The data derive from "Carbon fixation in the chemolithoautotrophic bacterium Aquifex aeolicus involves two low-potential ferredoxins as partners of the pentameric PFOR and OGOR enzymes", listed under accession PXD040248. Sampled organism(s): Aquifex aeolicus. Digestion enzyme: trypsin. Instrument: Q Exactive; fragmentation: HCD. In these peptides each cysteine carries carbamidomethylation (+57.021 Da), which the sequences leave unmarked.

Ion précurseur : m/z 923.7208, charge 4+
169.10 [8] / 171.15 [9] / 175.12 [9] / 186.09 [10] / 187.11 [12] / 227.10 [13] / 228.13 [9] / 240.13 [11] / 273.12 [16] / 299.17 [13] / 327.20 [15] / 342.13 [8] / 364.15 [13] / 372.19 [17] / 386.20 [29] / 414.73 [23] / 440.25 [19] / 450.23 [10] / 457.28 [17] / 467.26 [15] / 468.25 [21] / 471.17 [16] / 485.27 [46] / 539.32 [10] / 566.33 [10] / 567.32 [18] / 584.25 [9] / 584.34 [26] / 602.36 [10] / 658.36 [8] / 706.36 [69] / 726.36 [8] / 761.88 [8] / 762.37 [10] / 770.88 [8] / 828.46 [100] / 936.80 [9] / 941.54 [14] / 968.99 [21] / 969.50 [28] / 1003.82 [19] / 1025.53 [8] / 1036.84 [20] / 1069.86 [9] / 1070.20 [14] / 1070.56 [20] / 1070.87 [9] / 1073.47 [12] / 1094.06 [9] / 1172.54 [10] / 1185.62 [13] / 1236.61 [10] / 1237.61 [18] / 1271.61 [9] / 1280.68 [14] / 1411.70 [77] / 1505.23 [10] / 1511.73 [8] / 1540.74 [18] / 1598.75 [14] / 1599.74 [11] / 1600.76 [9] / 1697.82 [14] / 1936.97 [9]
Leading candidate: VSANLVVSN(+0.98)SCPLYHLPVTVEPEDELPEGLKER
Certainty: 0.70
Also possible: VSANLVVSNSCPLYHLPVTVEPEDELPEGLKER isolated at M+1, 0.25
Deamidation and a 13C precursor both add about 1 Da.
Protein: 5-methyltetrahydropteroyltriglutamate--homocysteine methyltransferase (metE, O67606) | Protein positions: 318-350 | Precursor neutral mass: 3690.854 Da
Matched peaks (top candidate): 828.46 -> y7, 1411.70 -> y12, 706.36 -> y12(2+), 485.27 -> b5, 386.20 -> internal-SANL, 969.50 -> y17(2+) iso1, 584.34 -> b6, 414.73 -> y7(2+), 968.99 -> y17(2+), 468.25 -> b5-NH3, 1036.84 -> y27(3+), 1003.82 -> y26(3+), 567.32 -> b6-NH3, 1540.74 -> y13, 457.28 -> a5, 372.19 -> b4, 273.12 -> internal-SAN, 471.17 -> internal-EPED, 467.26 -> b5-H2O, 327.20 -> internal-NLV, 941.54 -> y8, 1280.68 -> y22(2+), 299.17 -> internal-ANL, 227.10 -> internal-EP, 1185.62 -> y10, 187.11 -> b2, 240.13 -> b3-H2O, 602.36 -> y5, 1505.23 -> y26(2+), 186.09 -> internal-AN, 762.37 -> y13-NH3(2+), 566.33 -> b6-H2O, 1094.06 -> y19(2+), 1069.86 -> y28(3+), 1936.97 -> y17, 175.12 -> y1, 228.13 -> internal-NL, 584.25 -> internal-PEDEL, 169.10 -> b2-H2O, 770.88 -> y13(2+), 761.88 -> y13-H2O(2+), 342.13 -> internal-PED, 1025.53 -> y18(2+)